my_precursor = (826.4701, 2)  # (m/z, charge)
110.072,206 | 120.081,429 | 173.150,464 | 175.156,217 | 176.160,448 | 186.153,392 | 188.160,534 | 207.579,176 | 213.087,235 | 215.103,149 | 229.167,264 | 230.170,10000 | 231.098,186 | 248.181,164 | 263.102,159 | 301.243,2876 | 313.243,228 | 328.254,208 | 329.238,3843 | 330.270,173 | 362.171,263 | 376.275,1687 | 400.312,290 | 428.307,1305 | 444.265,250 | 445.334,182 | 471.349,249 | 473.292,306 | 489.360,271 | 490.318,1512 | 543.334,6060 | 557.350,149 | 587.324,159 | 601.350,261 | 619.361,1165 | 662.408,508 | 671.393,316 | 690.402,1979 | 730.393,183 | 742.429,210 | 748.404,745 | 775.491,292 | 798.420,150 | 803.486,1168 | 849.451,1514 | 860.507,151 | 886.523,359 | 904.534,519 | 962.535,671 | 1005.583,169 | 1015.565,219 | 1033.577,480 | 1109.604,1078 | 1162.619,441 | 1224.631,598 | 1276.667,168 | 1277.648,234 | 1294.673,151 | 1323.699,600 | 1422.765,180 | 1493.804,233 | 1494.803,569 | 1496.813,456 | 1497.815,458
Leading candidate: (tmt)-VVDFLTEENK(tmt)
Conf.: 0.99
Modified residues: a TMT 6/10/11-plex tag on the N-terminus and a TMT 6/10/11-plex tag on K10
Precursor error: +1.3 ppm
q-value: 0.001
Neutral mass: 1650.926 Da
Specificity: one end was not made by the enzyme
Interpreted peaks:
- y1, 376.275
- y2, 490.318
- y3, 619.361
- y4, 748.404
- y5, 849.451
- y6, 962.535
- y7, 1109.604
- y8, 1224.631
- y9, 1323.699
- b1, 329.238
- b2, 428.307
- b3, 543.334
- b4, 690.402
- b5, 803.486
- b6, 904.534
- b7, 1033.577
- b8, 1162.619
- b9, 1276.667
- y2-NH3, 473.292
- y3-H2O, 601.350
- y4-H2O, 730.393
- b6-H2O, 886.523
- b7-H2O, 1015.565
- a1, 301.243
- a2, 400.312
- a4, 662.408
- a5, 775.491
- a7, 1005.583
- int. TE-H2O, 213.087
- int. VD, 215.103
- int. TE, 231.098
- int. DF, 263.102
- int. VDF, 362.171
- Imm-F, 120.081
- intact tag, 230.170

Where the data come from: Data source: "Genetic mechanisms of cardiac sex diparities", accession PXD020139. Organism of origin: Mus musculus. Sample details: material: heart; mixed conditions: sexes and strains or genotypes in one TMT set; fraction: 3. Cleavage enzyme: trypsin. The instrument in this experiment was Q Exactive HF; ions were fragmented by HCD.